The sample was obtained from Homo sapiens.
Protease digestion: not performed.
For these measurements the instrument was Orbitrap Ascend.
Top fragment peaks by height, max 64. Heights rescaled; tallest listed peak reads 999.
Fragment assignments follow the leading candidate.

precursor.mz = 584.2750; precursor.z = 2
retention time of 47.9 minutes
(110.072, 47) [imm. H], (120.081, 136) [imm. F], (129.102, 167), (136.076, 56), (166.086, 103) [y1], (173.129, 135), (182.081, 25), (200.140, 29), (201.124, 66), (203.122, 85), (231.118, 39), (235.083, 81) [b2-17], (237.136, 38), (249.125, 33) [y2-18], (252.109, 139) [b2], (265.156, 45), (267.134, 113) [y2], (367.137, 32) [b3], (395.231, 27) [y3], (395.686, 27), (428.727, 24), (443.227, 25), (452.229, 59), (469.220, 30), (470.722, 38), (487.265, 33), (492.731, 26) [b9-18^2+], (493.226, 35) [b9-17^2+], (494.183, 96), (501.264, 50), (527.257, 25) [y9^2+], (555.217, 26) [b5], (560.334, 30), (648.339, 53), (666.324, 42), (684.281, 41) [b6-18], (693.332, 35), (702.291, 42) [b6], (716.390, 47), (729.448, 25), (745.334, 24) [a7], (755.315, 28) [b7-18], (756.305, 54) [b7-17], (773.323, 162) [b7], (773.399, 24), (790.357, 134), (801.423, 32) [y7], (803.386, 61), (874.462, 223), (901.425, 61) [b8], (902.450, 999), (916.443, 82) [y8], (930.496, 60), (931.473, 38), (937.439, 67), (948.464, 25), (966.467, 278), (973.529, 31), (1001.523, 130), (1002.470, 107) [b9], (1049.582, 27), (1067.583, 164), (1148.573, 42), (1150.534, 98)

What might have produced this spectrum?
NHDTSFAKTF
Confidence: confident

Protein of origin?
Serine/threonine-protein kinase Nek2 (NEK2, P51955), residues 167 to 176.

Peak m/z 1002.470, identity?
The peak at m/z 1002.470 comes from b9, that is, the first 9 residues (NHDTSFAKT), charge 1+.

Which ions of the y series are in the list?
y1, y2, y3, y7, y8 and y9.